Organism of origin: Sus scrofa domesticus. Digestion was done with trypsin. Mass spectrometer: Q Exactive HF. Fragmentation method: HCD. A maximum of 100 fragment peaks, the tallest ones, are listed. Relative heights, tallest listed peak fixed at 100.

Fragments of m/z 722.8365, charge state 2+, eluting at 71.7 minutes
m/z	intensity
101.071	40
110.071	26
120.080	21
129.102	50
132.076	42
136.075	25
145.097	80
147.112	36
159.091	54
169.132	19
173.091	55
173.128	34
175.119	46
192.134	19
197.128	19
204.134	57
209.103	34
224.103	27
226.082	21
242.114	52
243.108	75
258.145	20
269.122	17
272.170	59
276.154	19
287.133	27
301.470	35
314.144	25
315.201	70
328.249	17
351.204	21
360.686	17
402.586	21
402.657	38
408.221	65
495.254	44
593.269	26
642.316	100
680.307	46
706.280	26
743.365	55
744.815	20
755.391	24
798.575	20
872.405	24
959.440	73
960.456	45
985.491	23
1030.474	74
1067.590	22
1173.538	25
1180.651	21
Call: TANQASETFSGFGK [firm]
PTMs: none
Molecular formula: C62H93N17O23
Theoretical neutral mass: 1443.6630 Da
Precursor error: -3.2 ppm
Explained intensity: 44%
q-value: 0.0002
Protein match: Adiposis regulatory factor (ADIRF, A0A8D1K8D8)
Location: 57-70
Neutral mass: 1443.658 Da
Order not shown by the fragments: T1-A2
Assignments:
| m/z | ion |
|---|---|
| 642.316 | y6 |
| 145.097 | a2 |
| 1030.474 | y10 |
| 959.440 | y9 |
| 408.221 | y4 |
| 204.134 | y2 |
| 173.091 | b2 |
| 743.365 | y7 |
| 129.102 | y1-18 |
| 495.254 | y5 |
| 101.071 | imm(Q) |
| 147.112 | y1 |
| 287.133 | b3 |
| 314.144 | internal ANQ |
| 872.405 | y8 |
| 120.080 | imm(F) |
| 351.204 | y3 |
| 269.122 | b3-18 |